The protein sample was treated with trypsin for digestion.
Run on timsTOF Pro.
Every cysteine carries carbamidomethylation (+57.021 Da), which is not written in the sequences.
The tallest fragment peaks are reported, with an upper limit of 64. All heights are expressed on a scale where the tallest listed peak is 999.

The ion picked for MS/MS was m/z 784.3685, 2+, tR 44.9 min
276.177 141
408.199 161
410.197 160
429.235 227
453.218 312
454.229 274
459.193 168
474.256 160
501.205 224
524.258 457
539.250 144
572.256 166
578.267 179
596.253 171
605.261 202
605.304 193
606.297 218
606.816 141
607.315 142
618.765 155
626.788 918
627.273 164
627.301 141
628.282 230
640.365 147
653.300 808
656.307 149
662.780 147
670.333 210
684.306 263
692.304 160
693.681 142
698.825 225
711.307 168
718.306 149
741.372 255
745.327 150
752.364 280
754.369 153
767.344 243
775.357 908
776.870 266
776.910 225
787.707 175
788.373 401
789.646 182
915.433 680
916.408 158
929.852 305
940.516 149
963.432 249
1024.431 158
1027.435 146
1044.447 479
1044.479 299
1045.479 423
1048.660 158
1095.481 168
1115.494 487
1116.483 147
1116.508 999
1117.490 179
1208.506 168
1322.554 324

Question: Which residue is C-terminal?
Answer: Lysine, i.e. K.

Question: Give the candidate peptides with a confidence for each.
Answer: ALMHAEYFMNNVK
Match probability: 99%

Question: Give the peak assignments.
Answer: y4 at 474.256, y5 at 605.304, y6 at 752.364, y7 at 915.433, y8 at 1044.479, y9 at 1115.494, y10++ at 626.788, y11++ at 692.304, b4 at 453.218, b5 at 524.258, b6 at 653.300, b8 at 963.432, b10 at 1208.506, b11 at 1322.554, b12++ at 711.307, y8-NH3 at 1027.435, b10-NH3++ at 596.253, parent-H2O++ at 775.357, int(HAEY) at 501.205